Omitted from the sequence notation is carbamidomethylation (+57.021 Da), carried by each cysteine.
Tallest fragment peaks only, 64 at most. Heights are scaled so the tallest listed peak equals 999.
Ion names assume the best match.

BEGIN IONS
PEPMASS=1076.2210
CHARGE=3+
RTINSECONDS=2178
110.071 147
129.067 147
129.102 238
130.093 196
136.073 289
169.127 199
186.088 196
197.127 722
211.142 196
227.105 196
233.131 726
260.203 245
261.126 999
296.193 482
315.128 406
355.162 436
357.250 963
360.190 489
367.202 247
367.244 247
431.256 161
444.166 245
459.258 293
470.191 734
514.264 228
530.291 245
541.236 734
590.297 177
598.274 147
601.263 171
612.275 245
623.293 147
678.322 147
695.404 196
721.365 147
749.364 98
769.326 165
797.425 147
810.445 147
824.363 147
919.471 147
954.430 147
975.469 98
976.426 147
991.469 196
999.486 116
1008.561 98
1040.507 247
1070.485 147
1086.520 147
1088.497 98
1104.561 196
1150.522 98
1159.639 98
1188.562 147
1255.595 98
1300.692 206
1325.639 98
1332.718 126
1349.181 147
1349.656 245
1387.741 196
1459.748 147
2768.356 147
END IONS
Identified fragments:
  129.102 y1-H2O
  136.073 imm Y
  233.131 a2
  261.126 b2
  296.193 internal PVV
  315.128 internal QDA
  355.162 internal PEQ
  357.250 y3
  360.190 b3
  459.258 b4
  530.291 b5
  999.486 b9
  1040.507 b20++
  1332.718 y12
  1349.181 y25++
  2768.356 y26
Top candidate: YPVVAPEQDAVEGQSPVKGQEASKDFIPLK (90%)
Matched intensity: 40%
Cleavages seen: 8 of 29
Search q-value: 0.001
Observed mass: 3225.641 Da

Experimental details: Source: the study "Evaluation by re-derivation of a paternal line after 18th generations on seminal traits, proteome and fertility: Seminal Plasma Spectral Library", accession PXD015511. The sample comes from Oryctolagus cuniculus. Digestion enzyme: trypsin. The spectra were recorded on TripleTOF 5600.